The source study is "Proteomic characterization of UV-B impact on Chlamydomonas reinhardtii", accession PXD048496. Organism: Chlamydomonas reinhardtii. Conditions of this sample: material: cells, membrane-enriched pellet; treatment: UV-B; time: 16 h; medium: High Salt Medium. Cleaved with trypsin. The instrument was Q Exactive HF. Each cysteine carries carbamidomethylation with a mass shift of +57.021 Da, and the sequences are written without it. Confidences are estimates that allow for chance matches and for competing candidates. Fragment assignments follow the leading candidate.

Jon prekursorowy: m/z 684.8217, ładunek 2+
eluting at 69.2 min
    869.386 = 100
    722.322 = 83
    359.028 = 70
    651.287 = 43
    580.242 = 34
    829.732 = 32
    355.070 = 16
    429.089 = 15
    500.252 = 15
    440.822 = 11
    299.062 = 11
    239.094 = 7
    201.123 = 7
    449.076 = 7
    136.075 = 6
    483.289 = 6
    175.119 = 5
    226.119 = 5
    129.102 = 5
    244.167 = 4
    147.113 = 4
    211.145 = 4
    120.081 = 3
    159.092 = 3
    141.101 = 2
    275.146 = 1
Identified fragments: 120.081: Imm-F, 175.119: y1, 500.252: b4, 580.242: y5, 651.287: y6, 722.322: y7, 869.386: y8
First choice: (pyro)-QFLQFAATGCSR, probability 90%
Mods: cyclisation to pyroglutamate on the N-terminus
Formula: C60H89N17O18S
Calculated monoisotopic mass: 1367.6292 Da
Precursor error: -0.3 ppm
Backbone bonds with an ion: 5 of 11
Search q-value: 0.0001
Taxon: Chlamydomonas reinhardtii
Precursor neutral mass: 1367.629 Da
Residues whose order the peaks leave open: Q1-Q4, T8-S11